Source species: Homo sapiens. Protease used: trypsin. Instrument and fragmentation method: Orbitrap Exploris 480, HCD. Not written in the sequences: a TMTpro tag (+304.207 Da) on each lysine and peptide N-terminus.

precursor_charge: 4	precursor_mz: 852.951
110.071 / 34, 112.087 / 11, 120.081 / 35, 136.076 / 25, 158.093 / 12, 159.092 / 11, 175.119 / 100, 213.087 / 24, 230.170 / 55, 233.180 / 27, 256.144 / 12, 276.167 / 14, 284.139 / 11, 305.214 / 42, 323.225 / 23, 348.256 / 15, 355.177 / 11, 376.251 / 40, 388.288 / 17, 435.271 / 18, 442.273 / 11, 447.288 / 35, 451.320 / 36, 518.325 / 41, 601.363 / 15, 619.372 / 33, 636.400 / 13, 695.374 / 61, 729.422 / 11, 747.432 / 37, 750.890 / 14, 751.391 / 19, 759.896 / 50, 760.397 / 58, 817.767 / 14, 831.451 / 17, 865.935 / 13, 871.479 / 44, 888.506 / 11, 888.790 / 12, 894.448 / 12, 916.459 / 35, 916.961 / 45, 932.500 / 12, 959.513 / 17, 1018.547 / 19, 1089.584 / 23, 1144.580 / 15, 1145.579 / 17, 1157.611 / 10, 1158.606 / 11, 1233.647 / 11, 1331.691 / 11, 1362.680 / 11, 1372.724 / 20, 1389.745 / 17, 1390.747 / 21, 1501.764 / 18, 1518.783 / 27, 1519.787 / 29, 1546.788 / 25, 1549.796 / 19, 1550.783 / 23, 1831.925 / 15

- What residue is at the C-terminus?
  It is arginine (R).

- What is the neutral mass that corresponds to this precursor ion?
  Taking the proton mass 1.00728 off the m/z and then multiplying by 4 gives 3407.775 Da.

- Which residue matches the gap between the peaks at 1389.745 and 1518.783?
  Measured gap 129.038 versus residue mass 129.043: a match to glutamate (E).

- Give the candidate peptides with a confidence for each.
  AAATQPDAKDTPDEPWAFPAREFLR
How sure: 99%

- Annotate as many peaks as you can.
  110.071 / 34 [?], 112.087 / 11 [Imm-R-NH3], 120.081 / 35 [Imm-F], 136.076 / 25 [?], 158.093 / 12 [y1-NH3], 159.092 / 11 [Imm-W], 175.119 / 100 [y1], 213.087 / 24 [internal PD], 230.170 / 55 [?], 233.180 / 27 [?], 256.144 / 12 [internal PW-CO], 276.167 / 14 [?], 284.139 / 11 [internal PW], 305.214 / 42 [intact tag], 323.225 / 23 [?], 348.256 / 15 [a1], 355.177 / 11 [internal PWA], 376.251 / 40 [b1], 388.288 / 17 [?], 435.271 / 18 [y3], 442.273 / 11 [?], 447.288 / 35 [b2], 451.320 / 36 [?], 518.325 / 41 [b3], 601.363 / 15 [b4-H2O], 619.372 / 33 [b4], 636.400 / 13 [?], 695.374 / 61 [y11++], 729.422 / 11 [b5-H2O], 747.432 / 37 [b5], 750.890 / 14 [y12-H2O++], 751.391 / 19 [y12-H2O++ 13C], 759.896 / 50 [y12++], 760.397 / 58 [y12++ 13C], 817.767 / 14 [?], 831.451 / 17 [b11-NH3++], 865.935 / 13 [y14++], 871.479 / 44 [y7-NH3], 888.506 / 11 [y7], 888.790 / 12 [?], 894.448 / 12 [?], 916.459 / 35 [y15++], 916.961 / 45 [y15++ 13C], 932.500 / 12 [internal PDAKDT], 959.513 / 17 [b7], 1018.547 / 19 [y8-NH3], 1089.584 / 23 [y9-NH3], 1144.580 / 15 [?], 1145.579 / 17 [?], 1157.611 / 10 [?], 1158.606 / 11 [?], 1233.647 / 11 [?], 1331.691 / 11 [y20++], 1362.680 / 11 [?], 1372.724 / 20 [y11-NH3], 1389.745 / 17 [y11], 1390.747 / 21 [y11 13C], 1501.764 / 18 [y12-NH3], 1518.783 / 27 [y12], 1519.787 / 29 [y12 13C], 1546.788 / 25 [?], 1549.796 / 19 [?], 1550.783 / 23 [?], 1831.925 / 15 [y15]

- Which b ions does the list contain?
  b1, b2, b3, b4, b5 and b7.